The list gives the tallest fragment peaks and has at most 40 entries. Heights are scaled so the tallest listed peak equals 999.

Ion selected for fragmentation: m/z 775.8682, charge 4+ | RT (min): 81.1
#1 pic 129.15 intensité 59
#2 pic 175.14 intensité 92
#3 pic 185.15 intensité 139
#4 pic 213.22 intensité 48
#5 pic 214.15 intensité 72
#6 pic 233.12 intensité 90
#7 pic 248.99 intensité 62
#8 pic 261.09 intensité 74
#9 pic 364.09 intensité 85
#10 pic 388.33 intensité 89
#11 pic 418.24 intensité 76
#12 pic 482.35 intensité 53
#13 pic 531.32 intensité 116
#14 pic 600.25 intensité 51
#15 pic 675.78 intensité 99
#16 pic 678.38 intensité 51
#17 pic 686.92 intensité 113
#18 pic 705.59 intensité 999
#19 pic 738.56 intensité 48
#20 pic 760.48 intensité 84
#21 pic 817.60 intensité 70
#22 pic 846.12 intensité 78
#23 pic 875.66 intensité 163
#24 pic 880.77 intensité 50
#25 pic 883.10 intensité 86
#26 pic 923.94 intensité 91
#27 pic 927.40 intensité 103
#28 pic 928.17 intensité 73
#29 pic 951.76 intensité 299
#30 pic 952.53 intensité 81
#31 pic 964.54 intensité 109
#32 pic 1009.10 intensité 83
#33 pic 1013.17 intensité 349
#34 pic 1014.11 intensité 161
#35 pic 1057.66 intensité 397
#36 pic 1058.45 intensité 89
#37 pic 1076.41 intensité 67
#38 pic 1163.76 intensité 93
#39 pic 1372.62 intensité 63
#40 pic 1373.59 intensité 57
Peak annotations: 175.14: y1 +R; 418.24: y3 +GW; 531.32: y4 +L; 678.38: y5 +F; 388.33: y6^2+ +P; 1372.62: y11; 686.92: y11^2+; 760.48: y12^2+ +F; 817.60: y13^2+ +N; 883.10: y14^2+ +M; 964.54: y15^2+ +Y; 1013.17: y16^2+ +P; 675.78: y16^3+; 875.66: y22^3+; 951.76: y24^3+ +DI; 248.99: b2 +TM(+15.99); 364.09: b3 +D; 482.35: b9^2+; 1076.41: b10 +L; 1163.76: b20^2+; 1373.59: y11 M+1
Putative peptide: TM(+15.99)DIGGDKELPYMNFPKEENPFLGWR, 0.99
Precursor mass error: -1.1 ppm
Share of listed intensity explained: 45%
Bond coverage: 15 of 25
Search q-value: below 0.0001
Measured neutral mass: 3099.444 Da
Stretches of unproven order: T1-M2, G5-E9, P16-N20, G24-W25

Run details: Proteolytic enzyme: trypsin. Instrument: Orbitrap Fusion (fragmentation by HCD). Fragment m/z values are accurate only to about 0.5.